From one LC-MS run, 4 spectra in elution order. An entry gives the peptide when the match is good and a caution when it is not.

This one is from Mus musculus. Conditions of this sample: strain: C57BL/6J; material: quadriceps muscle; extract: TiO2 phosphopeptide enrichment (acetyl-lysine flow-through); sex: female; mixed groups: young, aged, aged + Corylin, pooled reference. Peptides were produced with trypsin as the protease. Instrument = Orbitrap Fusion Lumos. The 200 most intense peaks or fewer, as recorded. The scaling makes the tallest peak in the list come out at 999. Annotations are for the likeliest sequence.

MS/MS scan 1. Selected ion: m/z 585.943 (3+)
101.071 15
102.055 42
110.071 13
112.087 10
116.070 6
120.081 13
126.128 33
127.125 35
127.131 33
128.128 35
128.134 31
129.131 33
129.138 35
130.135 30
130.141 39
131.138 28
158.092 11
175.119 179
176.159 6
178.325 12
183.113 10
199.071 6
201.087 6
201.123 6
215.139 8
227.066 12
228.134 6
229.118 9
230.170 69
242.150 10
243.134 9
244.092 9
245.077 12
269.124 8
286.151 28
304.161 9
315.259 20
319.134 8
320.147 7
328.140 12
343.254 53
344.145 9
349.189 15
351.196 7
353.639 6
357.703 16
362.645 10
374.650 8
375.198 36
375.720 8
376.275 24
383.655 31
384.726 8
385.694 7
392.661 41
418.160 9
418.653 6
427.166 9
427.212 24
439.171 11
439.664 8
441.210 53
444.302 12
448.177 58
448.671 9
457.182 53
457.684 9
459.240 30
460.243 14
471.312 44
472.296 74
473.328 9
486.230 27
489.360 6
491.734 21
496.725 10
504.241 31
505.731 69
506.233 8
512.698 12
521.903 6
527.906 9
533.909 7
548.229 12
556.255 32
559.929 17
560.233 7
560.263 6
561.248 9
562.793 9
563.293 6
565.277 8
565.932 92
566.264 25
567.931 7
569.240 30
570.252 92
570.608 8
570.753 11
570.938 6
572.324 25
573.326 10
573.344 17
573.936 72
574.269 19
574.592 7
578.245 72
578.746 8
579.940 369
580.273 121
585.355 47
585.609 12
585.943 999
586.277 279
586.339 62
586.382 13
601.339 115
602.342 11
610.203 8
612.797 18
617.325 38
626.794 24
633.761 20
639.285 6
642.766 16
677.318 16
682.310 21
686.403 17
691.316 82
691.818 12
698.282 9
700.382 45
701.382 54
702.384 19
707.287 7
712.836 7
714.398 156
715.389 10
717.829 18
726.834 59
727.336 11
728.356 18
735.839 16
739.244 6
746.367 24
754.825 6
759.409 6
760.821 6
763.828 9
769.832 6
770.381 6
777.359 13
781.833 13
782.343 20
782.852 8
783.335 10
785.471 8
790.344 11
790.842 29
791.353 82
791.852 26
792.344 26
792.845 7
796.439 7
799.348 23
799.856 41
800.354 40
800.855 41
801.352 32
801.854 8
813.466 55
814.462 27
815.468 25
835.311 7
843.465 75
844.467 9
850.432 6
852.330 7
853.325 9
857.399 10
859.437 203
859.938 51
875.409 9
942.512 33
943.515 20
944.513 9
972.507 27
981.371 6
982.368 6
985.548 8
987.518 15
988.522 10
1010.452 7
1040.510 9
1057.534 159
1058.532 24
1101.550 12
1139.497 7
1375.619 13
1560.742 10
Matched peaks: -
Peptide candidates: none found

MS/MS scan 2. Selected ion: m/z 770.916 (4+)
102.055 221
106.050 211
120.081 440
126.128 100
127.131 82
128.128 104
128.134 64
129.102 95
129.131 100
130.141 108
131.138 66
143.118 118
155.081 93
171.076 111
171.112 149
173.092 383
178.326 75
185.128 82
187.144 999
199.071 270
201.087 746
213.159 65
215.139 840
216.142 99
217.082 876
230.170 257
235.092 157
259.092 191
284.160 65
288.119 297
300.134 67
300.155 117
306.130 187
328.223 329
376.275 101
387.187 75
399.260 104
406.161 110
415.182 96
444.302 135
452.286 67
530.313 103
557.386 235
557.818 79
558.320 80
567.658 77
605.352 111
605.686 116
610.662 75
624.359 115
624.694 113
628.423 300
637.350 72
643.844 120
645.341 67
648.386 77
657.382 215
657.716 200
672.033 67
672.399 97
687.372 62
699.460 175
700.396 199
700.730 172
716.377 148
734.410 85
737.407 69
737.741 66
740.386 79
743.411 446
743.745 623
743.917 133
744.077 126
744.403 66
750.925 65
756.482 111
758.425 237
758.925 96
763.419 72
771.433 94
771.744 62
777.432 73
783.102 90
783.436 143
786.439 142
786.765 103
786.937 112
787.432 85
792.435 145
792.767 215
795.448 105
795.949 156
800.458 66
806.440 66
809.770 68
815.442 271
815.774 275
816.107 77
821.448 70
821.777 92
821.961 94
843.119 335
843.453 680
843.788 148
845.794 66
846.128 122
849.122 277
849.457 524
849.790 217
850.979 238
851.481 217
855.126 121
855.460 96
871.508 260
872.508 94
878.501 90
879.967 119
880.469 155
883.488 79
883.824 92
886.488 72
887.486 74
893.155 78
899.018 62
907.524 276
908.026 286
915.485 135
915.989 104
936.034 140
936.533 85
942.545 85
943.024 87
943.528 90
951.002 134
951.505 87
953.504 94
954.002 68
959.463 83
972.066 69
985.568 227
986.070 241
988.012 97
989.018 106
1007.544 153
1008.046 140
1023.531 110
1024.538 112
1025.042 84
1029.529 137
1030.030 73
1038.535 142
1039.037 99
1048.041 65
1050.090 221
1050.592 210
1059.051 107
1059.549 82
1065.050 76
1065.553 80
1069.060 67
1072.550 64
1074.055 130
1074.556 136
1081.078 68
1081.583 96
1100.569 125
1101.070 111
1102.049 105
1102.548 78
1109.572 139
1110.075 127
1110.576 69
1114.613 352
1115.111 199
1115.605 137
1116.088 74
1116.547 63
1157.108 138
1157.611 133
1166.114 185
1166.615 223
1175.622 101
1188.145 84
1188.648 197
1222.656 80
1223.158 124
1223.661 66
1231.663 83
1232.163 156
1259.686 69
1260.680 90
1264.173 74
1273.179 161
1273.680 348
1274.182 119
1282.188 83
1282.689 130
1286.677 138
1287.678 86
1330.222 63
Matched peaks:
m/z 106.050: y1+
m/z 235.092: y2+
m/z 306.130: y3+
m/z 215.139: b2+
m/z 328.223: b3+
m/z 399.260: b4+
m/z 557.818: b9++
m/z 1286.677: b11+
m/z 643.844: b11++
m/z 850.979: b13++
m/z 567.658: b13+++
m/z 907.524: b14++
m/z 605.352: b14+++
m/z 936.034: b15++
m/z 624.359: b15+++
m/z 985.568: b16++
m/z 657.382: b16+++
m/z 1050.090: b17++
m/z 700.396: b17+++
m/z 743.411: b18+++
m/z 1188.145: b19++
m/z 792.435: b19+++
m/z 1231.663: b20++
m/z 821.448: b20+++
m/z 1282.188: b21++
m/z 855.126: b21+++
m/z 217.082: y2-H2O+
m/z 288.119: y3-H2O+
m/z 387.187: y4-H2O+
m/z 452.286: b5-H2O+
m/z 899.018: b14-NH3++
m/z 1222.656: b20-H2O++
m/z 1273.179: b21-H2O++
m/z 1273.680: b21-NH3++
m/z 1330.222: b22-NH3++
m/z 187.144: a2+
m/z 143.118: internal-IG-CO
m/z 171.112: internal-IG
m/z 173.092: internal-AE-CO
m/z 185.128: internal-LA
m/z 201.087: internal-AE
m/z 213.159: internal-LV
m/z 259.092: internal-EE
m/z 300.155: internal-VAE
m/z 406.161: internal-EEF
m/z 415.182: internal-GVEE
m/z 530.313: internal-GDK[TMT6plex]
m/z 645.341: internal-GDK[TMT6plex]D
m/z 102.055: E immonium
m/z 120.081: F immonium
m/z 230.170: cleaved tag
m/z 126.128: reporter ion
m/z 127.131: reporter ion
m/z 128.128: reporter ion
m/z 128.134: reporter ion
m/z 129.131: reporter ion
m/z 130.141: reporter ion
m/z 131.138: reporter ion
m/z 216.142: b2+ 13C
m/z 558.320: b9++ 13C
m/z 605.686: b14+++ 13C
m/z 624.694: b15+++ 13C
m/z 657.716: b16+++ 13C
m/z 700.730: b17+++ 13C
m/z 743.745: b18+++ 13C
m/z 744.077: b18+++ 13C2
m/z 792.767: b19+++ 13C
m/z 821.777: b20+++ 13C
m/z 851.481: b13++ 13C
m/z 855.460: b21+++ 13C
m/z 908.026: b14++ 13C
m/z 936.533: b15++ 13C
m/z 986.070: b16++ 13C
m/z 1050.592: b17++ 13C
m/z 1188.648: b19++ 13C
m/z 1223.158: b20-H2O++ 13C
m/z 1223.661: b20-H2O++ 13C2
m/z 1232.163: b20++ 13C
m/z 1274.182: b21-NH3++ 13C
m/z 1282.689: b21++ 13C
m/z 1287.678: b11+ 13C
Peptide candidates:
1. TLLAAGDK[TMT6plex]DGDGK[TMT6plex]IGVEEFSTLVAES - 99%
Protein match: Parvalbumin alpha (Pvalb, P32848)
Organism: Mus musculus

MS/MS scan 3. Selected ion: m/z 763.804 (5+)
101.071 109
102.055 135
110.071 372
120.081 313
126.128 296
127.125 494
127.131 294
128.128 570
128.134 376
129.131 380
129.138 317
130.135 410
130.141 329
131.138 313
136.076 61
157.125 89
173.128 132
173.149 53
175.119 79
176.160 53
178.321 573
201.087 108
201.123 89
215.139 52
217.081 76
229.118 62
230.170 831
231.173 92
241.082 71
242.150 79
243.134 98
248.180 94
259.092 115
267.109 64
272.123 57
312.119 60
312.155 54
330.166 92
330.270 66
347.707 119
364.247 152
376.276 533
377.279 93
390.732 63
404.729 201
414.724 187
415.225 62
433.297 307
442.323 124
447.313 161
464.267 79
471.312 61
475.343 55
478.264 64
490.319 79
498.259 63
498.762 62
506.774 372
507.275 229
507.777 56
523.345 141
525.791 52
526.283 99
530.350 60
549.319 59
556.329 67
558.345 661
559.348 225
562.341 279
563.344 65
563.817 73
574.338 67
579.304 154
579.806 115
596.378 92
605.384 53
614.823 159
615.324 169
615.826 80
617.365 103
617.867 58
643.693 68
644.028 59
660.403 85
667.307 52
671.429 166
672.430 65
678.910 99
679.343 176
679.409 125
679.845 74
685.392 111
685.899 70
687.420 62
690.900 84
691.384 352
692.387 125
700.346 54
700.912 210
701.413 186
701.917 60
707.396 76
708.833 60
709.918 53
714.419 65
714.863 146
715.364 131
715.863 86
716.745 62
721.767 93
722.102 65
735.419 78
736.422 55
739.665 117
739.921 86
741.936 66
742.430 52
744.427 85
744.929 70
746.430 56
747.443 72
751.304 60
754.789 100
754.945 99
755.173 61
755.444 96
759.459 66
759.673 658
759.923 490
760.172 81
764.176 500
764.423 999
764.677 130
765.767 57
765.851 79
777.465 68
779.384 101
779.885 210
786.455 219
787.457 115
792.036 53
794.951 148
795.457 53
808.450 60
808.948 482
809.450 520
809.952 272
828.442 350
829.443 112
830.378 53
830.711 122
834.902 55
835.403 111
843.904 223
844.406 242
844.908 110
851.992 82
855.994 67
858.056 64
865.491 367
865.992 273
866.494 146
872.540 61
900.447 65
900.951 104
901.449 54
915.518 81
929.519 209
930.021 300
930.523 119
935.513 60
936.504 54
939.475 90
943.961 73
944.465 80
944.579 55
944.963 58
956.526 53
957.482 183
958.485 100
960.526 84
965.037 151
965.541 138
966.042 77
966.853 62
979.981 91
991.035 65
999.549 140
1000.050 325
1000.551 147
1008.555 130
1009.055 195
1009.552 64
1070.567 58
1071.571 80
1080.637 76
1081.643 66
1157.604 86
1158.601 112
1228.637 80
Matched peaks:
m/z 376.276: y1+
m/z 433.297: y2+
m/z 562.341: y3+
m/z 691.384: y4+
m/z 828.442: y5+
m/z 414.724: y5++
m/z 957.482: y6+
m/z 1070.567: y7+
m/z 1157.604: y8+
m/z 579.304: y8++
m/z 1228.637: y9+
m/z 614.823: y9++
m/z 679.343: y10++
m/z 714.863: y11++
m/z 779.384: y12++
m/z 843.904: y13++
m/z 900.447: y14++
m/z 943.961: y15++
m/z 558.345: b2+
m/z 671.429: b3+
m/z 786.455: b4+
m/z 700.912: b7++
m/z 744.427: b8++
m/z 808.948: b9++
m/z 865.491: b10++
m/z 929.519: b11++
m/z 965.037: b12++
m/z 643.693: b12+++
m/z 1008.555: b13++
m/z 939.475: y6-H2O+
m/z 834.902: y13-H2O++
m/z 735.419: b8-H2O++
m/z 956.526: b12-NH3++
m/z 999.549: b13-H2O++
m/z 1000.050: b13-NH3++
m/z 530.350: a2+
m/z 173.128: internal-SL-CO
m/z 201.087: internal-EA
m/z 201.123: internal-SL
m/z 215.139: internal-EL-CO
m/z 217.081: internal-SE
m/z 229.118: internal-ID
m/z 241.082: internal-EE-H2O
m/z 242.150: internal-QI
m/z 243.134: internal-EL
m/z 259.092: internal-EE
m/z 267.109: internal-EH
m/z 272.123: internal-AEA
m/z 312.155: internal-SEL-H2O
m/z 330.166: internal-SEL
m/z 556.329: internal-EK[TMT6plex]S-H2O
m/z 574.338: internal-EK[TMT6plex]S
m/z 687.420: internal-K[TMT6plex]SEL
m/z 101.071: Q immonium
m/z 102.055: E immonium
m/z 110.071: H immonium
m/z 230.170: cleaved tag
m/z 126.128: reporter ion
m/z 127.125: reporter ion
m/z 127.131: reporter ion
m/z 128.128: reporter ion
m/z 128.134: reporter ion
m/z 129.131: reporter ion
m/z 129.138: reporter ion
m/z 130.135: reporter ion
m/z 130.141: reporter ion
m/z 131.138: reporter ion
m/z 231.173: cleaved tag 13C
m/z 377.279: y1+ 13C
m/z 415.225: y5++ 13C
m/z 559.348: b2+ 13C
m/z 563.344: y3+ 13C
m/z 579.806: y8++ 13C
m/z 615.324: y9++ 13C
m/z 615.826: y9++ 13C2
m/z 644.028: b12+++ 13C
m/z 672.430: b3+ 13C
m/z 679.845: y10++ 13C
m/z 692.387: y4+ 13C
m/z 701.413: b7++ 13C
m/z 701.917: b7++ 13C2
m/z 715.364: y11++ 13C
m/z 715.863: y11++ 13C2
m/z 744.929: b8++ 13C
m/z 787.457: b4+ 13C
m/z 809.450: b9++ 13C
m/z 809.952: b9++ 13C2
m/z 829.443: y5+ 13C
m/z 844.406: y13++ 13C
m/z 844.908: y13++ 13C2
m/z 865.992: b10++ 13C
m/z 866.494: b10++ 13C2
m/z 900.951: y14++ 13C
m/z 901.449: y14++ 13C2
m/z 930.021: b11++ 13C
m/z 930.523: b11++ 13C2
m/z 944.465: y15++ 13C
m/z 944.963: y15++ 13C2
m/z 958.485: y6+ 13C
m/z 965.541: b12++ 13C
m/z 966.042: b12++ 13C2
m/z 1000.551: b13-NH3++ 13C
m/z 1009.055: b13++ 13C
m/z 1009.552: b13++ 13C2
m/z 1158.601: y8+ 13C
Peptide candidates:
1. [TMT6plex]-K[Lactyl]QIDQEK[TMT6plex]SELQASLEEAEASLEHEEGK[TMT6plex] - 75%

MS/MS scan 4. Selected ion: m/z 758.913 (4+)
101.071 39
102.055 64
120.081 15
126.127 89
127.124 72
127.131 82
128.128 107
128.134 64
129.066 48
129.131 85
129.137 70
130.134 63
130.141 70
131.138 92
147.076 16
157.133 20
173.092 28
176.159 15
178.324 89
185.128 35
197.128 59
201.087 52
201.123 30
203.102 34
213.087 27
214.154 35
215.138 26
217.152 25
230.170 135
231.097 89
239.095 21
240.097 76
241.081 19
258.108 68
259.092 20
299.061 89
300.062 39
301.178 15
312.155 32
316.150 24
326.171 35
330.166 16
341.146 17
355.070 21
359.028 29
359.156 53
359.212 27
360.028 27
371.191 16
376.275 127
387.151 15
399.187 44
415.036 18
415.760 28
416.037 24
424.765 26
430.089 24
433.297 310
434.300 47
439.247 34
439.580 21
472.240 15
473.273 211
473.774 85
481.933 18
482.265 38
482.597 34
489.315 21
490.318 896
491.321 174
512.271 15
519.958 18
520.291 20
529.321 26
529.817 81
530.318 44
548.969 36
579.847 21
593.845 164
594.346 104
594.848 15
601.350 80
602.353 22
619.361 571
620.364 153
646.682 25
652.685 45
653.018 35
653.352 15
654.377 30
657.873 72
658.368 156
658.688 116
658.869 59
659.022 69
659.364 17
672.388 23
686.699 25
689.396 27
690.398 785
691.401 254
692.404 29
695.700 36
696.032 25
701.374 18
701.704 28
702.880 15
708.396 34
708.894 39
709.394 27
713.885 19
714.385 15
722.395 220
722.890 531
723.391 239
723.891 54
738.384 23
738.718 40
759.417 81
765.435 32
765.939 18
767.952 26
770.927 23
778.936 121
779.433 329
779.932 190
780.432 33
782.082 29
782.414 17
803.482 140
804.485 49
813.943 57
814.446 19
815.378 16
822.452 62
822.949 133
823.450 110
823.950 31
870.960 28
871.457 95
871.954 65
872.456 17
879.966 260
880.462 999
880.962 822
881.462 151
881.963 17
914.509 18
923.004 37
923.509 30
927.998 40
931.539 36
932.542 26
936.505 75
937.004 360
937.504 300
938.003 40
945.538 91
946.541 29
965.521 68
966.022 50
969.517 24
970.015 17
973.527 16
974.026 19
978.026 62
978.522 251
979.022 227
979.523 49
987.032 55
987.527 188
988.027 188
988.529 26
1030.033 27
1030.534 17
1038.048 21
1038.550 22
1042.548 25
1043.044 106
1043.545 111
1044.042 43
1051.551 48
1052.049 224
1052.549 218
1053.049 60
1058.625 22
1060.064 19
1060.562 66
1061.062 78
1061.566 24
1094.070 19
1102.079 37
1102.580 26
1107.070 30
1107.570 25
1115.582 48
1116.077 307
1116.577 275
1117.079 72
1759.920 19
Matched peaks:
m/z 376.275: y1+
m/z 433.297: y2+
m/z 217.152: y2++
m/z 490.318: y3+
m/z 619.361: y4+
m/z 690.398: y5+
m/z 803.482: y6+
m/z 931.539: y7+
m/z 359.212: b1+
m/z 415.760: b3++
m/z 945.538: b4+
m/z 473.273: b4++
m/z 1058.625: b5+
m/z 529.817: b5++
m/z 593.845: b6++
m/z 657.873: b7++
m/z 722.395: b8++
m/z 778.936: b9++
m/z 822.452: b10++
m/z 879.966: b11++
m/z 936.505: b12++
m/z 987.032: b13++
m/z 1051.551: b14++
m/z 1115.582: b15++
m/z 601.350: y4-H2O+
m/z 301.178: y4-H2O++
m/z 672.388: y5-H2O+
m/z 914.509: y7-NH3+
m/z 713.885: b8-NH3++
m/z 813.943: b10-NH3++
m/z 870.960: b11-H2O++
m/z 871.457: b11-NH3++
m/z 927.998: b12-NH3++
m/z 978.026: b13-H2O++
m/z 978.522: b13-NH3++
m/z 1042.548: b14-H2O++
m/z 1043.044: b14-NH3++
m/z 1107.070: b15-NH3++
m/z 157.133: internal-IA-CO
m/z 173.092: internal-AE-CO
m/z 185.128: internal-IA
m/z 197.128: internal-LT-H2O
m/z 201.087: internal-AE
m/z 201.123: internal-IS
m/z 203.102: internal-TE-CO
m/z 213.087: internal-TE-H2O
m/z 215.138: internal-LT
m/z 231.097: internal-TE
m/z 240.097: internal-QE-H2O
m/z 258.108: internal-QE
m/z 312.155: internal-EIS-H2O
m/z 316.150: internal-ISD
m/z 330.166: internal-EIS
m/z 341.146: internal-TEQ-H2O
m/z 359.156: internal-TEQ
m/z 371.191: internal-QEI
m/z 472.240: internal-LTEQ
m/z 101.071: Q immonium
m/z 102.055: E immonium
m/z 230.170: cleaved tag
m/z 126.127: reporter ion
m/z 127.124: reporter ion
m/z 127.131: reporter ion
m/z 128.128: reporter ion
m/z 128.134: reporter ion
m/z 129.131: reporter ion
m/z 129.137: reporter ion
m/z 130.134: reporter ion
m/z 130.141: reporter ion
m/z 131.138: reporter ion
m/z 434.300: y2+ 13C
m/z 473.774: b4++ 13C
m/z 491.321: y3+ 13C
m/z 530.318: b5++ 13C
m/z 594.346: b6++ 13C
m/z 594.848: b6++ 13C2
m/z 602.353: y4-H2O+ 13C
m/z 620.364: y4+ 13C
m/z 691.401: y5+ 13C
m/z 692.404: y5+ 13C2
m/z 714.385: b8-NH3++ 13C
m/z 804.485: y6+ 13C
m/z 814.446: b10-NH3++ 13C
m/z 871.954: b11-NH3++ 13C
m/z 872.456: b11-NH3++ 13C2
m/z 932.542: y7+ 13C
m/z 946.541: b4+ 13C
m/z 979.022: b13-NH3++ 13C
m/z 979.523: b13-NH3++ 13C2
m/z 1043.545: b14-NH3++ 13C
m/z 1044.042: b14-NH3++ 13C2
m/z 1107.570: b15-NH3++ 13C
Peptide candidates:
1. [TMT6plex]-ENK[TMT6plex]N[Deamidated]LQQEISDLTEQIAEGGK[TMT6plex] - 90%
2. [TMT6plex]-EN[Deamidated]K[TMT6plex]NLQQEISDLTEQIAEGGK[TMT6plex] - 5%